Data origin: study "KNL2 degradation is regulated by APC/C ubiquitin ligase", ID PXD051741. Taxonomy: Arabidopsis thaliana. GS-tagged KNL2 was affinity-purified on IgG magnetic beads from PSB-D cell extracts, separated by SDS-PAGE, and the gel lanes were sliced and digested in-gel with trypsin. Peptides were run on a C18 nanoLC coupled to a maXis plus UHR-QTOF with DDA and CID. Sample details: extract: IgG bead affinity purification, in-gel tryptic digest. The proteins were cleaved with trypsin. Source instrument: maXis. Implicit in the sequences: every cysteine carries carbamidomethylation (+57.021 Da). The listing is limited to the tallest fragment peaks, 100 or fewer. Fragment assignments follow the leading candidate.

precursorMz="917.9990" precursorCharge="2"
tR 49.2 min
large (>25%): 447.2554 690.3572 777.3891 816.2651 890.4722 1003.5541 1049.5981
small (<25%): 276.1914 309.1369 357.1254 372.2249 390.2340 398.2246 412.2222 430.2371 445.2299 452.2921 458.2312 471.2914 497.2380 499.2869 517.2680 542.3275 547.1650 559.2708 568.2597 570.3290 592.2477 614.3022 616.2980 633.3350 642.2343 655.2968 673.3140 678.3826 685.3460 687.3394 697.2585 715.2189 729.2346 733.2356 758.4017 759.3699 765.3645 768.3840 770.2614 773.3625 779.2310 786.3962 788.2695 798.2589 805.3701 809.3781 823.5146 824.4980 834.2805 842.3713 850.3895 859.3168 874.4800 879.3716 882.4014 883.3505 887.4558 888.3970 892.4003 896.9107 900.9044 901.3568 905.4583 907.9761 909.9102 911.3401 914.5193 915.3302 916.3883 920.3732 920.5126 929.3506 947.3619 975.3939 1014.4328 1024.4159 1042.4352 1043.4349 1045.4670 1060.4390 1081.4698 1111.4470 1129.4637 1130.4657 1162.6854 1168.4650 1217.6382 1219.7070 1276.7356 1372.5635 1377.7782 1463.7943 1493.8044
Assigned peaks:
  1049.5981 y11
  786.3962 b9
  372.2249 y4
  673.3140 b8
  616.2980 b7
  1276.7356 y14
  758.4017 a9
  768.3840 b9-18
  1219.7070 y13
  823.5146 y9
  655.2968 b8-18
  559.2708 b6
  1463.7943 b16
  542.3275 y6
  458.2312 b5
  1377.7782 y15
  1162.6854 y12
  471.2914 y5
Top candidate: AVATDTGGIPEPLAAVPGAK
Match probability: 90%
Next best: n/a
Modified residues: none
Molecular formula: C81H135N21O27
Monoisotopic mass: 1833.9836 Da
Bond coverage: 9 of 19
Precursor neutral mass: 1833.983 Da
Stretches of unproven order: A1-D5, P10-E11, P12-A14, P17-K20